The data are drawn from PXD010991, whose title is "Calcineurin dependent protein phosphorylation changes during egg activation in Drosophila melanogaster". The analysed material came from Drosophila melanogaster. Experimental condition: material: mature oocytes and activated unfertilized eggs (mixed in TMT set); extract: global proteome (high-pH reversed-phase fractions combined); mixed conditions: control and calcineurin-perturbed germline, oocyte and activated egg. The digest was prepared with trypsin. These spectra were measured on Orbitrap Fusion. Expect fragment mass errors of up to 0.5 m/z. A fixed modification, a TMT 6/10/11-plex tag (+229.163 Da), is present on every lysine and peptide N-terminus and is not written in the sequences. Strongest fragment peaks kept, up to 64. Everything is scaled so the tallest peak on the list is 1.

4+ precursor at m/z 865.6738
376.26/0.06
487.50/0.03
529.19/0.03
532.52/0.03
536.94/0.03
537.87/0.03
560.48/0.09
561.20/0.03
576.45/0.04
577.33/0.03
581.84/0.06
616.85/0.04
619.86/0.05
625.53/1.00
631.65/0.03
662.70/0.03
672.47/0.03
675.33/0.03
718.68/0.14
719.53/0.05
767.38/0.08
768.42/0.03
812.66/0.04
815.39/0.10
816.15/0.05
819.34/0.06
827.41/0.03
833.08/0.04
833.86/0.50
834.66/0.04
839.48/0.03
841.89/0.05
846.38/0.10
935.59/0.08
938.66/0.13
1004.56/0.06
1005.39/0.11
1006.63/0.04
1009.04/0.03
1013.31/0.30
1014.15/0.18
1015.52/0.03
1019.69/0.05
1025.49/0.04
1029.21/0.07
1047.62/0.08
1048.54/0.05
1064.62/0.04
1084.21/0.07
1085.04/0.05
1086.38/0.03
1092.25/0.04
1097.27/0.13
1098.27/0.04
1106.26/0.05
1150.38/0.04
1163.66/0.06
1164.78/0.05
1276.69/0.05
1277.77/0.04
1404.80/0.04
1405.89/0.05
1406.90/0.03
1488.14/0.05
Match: NTSSSGGGGASALQT[+79.9663]PENVSVPRT[+79.9663]PSAPSK (prob. 0.65) or NTSSSGGGGASALQT[+79.9663]PENVS[+79.9663]VPRTPSAPSK (prob. 0.20) or NTSSSGGGGASALQTPENVS[+79.9663]VPRT[+79.9663]PSAPSK (prob. 0.05) or NTSSSGGGGASALQT[+79.9663]PENVSVPRTPS[+79.9663]APSK (prob. 0.05)
Localization is not certain.
Protein's organism: Drosophila melanogaster
Explained peaks (first sequence): 376.26 y1, 532.52 b3, 560.48 y3, 576.45 y9-H3PO4++, 625.53 y9++, 718.68 y11++ or y5, 815.39 y6, 1005.39 b10, 1013.31 b19++, 1097.27 b21-H2O++, 1163.66 b12, 1164.78 b12 isotope, 1276.69 b13, 1277.77 b13 isotope, 1404.80 b14